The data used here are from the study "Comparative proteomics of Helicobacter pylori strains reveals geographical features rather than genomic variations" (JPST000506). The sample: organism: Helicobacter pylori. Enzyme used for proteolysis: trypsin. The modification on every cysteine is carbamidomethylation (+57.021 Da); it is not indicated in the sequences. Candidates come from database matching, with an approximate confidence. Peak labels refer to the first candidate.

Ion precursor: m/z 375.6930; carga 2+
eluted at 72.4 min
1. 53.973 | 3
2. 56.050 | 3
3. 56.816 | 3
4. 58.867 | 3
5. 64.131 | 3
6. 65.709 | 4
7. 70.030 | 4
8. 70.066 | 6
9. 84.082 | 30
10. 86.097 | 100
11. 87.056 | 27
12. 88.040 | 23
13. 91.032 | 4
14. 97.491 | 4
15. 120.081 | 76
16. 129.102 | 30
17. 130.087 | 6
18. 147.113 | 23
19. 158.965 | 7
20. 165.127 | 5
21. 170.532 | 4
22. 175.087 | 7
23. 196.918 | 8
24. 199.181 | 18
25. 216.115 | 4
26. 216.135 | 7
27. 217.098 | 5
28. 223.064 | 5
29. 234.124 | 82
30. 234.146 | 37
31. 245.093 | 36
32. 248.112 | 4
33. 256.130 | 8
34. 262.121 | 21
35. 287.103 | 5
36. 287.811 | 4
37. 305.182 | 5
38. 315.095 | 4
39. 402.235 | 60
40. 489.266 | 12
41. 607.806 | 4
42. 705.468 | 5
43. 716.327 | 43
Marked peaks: 147.11 (y1 +K), 234.15 (y2 +S), 305.18 (y3 +A), 402.24 (y4 +P), 489.27 (y5 +S), 262.12 (b2 +NF), 129.10 (y1-H2O), 130.09 (y1-NH3), 216.14 (y2-H2O), 245.09 (b2-NH3), 87.06 (a1), 234.12 (a2), 256.13 (internal SPA), 70.07 (imm(P)), 84.08 (imm(K-NH3)), 120.08 (imm(F))
Match: NFSPASK
Estimated confidence: confident, 99%
Also possible: -
Modifications: none
Calculated mass: 749.3708 Da
Error: +0.9 ppm
Bonds covered: 5 of 6
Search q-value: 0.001
Order taken from the database: N1-F2